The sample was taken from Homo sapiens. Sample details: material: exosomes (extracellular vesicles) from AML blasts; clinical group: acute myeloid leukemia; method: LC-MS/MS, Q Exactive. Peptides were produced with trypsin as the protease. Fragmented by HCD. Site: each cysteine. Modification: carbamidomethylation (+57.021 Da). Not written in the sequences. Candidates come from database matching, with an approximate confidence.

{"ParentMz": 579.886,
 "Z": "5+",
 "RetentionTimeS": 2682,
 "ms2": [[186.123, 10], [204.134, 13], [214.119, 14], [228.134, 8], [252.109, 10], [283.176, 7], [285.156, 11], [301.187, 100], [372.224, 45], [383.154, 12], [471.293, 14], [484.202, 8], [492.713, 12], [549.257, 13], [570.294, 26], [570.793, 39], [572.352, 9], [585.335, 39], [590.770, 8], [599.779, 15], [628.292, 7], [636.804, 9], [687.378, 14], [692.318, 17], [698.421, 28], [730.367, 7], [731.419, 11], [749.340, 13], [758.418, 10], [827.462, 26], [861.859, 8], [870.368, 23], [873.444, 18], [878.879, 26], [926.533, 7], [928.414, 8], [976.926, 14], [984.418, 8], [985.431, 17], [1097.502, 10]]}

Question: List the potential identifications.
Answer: {"NHKEEMSQLTGQNSGDVNVEINVAPGK": "99%"}

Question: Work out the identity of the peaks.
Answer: y3+ at 301.187, y4+ at 372.224, y6+ at 585.335, y7+ at 698.421, y8+ at 827.462, b16++ at 878.879, b16-NH3++ at 870.368, b12++ at 692.318, b18++ at 985.431, b10++ at 599.779, y5+ at 471.293, b18-NH3++ at 976.926, int VN at 214.119, y2+ at 204.134, b9++ at 549.257, b13++ at 749.340, b8++ at 492.713, int NVA at 285.156, b2+ at 252.109, b9+ at 1097.502, y2-H2O+ at 186.123, b17++ at 928.414, b8+ at 984.418, int IN at 228.134, b10-H2O++ at 590.770, b8-NH3++ at 484.202, y9+ at 926.533, y3-H2O+ at 283.176, b11++ at 628.292

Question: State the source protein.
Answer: Keratin, type I cytoskeletal 9 (KRT9, P35527), residues 291 to 317.

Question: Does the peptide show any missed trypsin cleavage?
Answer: Missed after K3; count 1.

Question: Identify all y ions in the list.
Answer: y2, y3, y4, y5, y6, y7, y8 and y9.